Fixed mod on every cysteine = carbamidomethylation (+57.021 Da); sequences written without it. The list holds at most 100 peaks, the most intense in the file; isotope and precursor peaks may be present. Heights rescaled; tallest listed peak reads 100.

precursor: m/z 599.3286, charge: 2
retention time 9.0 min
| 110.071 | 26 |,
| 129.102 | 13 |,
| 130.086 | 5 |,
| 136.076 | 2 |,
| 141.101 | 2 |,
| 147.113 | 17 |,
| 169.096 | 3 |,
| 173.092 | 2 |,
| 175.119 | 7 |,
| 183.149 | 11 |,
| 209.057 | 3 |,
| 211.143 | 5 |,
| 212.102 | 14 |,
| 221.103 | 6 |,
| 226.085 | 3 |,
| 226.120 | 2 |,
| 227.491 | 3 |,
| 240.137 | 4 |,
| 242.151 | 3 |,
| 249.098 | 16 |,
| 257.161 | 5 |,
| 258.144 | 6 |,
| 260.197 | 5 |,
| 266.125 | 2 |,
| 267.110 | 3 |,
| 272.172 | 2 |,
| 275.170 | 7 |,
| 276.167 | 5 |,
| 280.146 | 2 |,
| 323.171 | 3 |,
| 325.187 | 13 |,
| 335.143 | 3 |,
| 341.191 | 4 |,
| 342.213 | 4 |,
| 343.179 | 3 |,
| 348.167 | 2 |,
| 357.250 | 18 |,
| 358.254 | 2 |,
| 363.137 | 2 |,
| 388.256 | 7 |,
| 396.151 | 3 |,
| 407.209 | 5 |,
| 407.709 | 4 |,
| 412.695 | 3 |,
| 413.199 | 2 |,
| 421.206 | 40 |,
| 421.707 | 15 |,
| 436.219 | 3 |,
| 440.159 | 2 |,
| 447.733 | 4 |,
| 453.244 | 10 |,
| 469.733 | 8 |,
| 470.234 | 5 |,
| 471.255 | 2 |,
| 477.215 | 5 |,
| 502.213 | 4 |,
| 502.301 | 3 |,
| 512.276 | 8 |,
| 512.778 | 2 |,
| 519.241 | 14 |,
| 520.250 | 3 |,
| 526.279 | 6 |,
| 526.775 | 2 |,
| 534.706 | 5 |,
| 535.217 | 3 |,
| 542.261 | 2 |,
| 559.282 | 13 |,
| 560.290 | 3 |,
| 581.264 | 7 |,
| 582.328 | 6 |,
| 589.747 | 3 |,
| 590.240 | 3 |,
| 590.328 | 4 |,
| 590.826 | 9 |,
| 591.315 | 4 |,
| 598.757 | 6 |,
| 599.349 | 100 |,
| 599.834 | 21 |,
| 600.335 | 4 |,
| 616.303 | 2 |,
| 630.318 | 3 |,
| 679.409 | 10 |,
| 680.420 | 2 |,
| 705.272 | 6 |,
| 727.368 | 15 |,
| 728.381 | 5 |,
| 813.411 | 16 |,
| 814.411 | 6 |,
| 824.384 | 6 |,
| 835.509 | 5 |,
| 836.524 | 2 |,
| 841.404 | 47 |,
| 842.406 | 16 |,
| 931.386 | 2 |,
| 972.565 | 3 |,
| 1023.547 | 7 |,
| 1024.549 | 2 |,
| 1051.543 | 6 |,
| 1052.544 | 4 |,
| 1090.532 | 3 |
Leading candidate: [Gln->pyro-Glu]-QNHRPPQPLK
Match probability: 0.99
Not ruled out: none in contention
Calculated mass: 1196.6414 Da | Bonds covered: 7 of 9 | Order not shown by the fragments: Q1-N2, P6-Q7
Explained peaks: {"147.113": "y1", "260.197": "y2", "357.250": "y3", "679.409": "y6", "835.509": "y7", "972.565": "y8", "226.085": "b2", "363.137": "b3", "519.241": "b4", "616.303": "b5", "841.404": "b7", "421.206": "b7^2", "469.733": "b8^2", "1051.543": "b9", "526.279": "b9^2", "129.102": "y1-H2O", "130.086": "y1-NH3", "209.057": "b2-NH3", "502.213": "b4-NH3", "348.167": "b6-H2O^2", "824.384": "b7-NH3", "412.695": "b7-NH3^2", "335.143": "a3", "813.411": "a7", "1023.547": "a9", "590.328": "prec-H2O^2", "183.149": "int(PL-CO)", "211.143": "int(PL)", "226.120": "int(PQ)", "323.171": "int(PPQ)", "110.071": "immonium H", "358.254": "y3 iso1", "413.199": "b7-NH3^2 iso1", "421.707": "b7^2 iso1", "470.234": "b8^2 iso1", "520.250": "b4 iso1", "814.411": "a7 iso1", "842.406": "b7 iso1", "1024.549": "a9 iso1", "1052.544": "b9 iso1"}

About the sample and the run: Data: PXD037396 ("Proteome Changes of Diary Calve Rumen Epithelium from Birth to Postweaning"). This sample is of Bos taurus origin. Sample conditions: strain: Holstein; material: rumen epithelium. Digested with trypsin. Acquisition details: instrument Q Exactive HF, fragmentation HCD.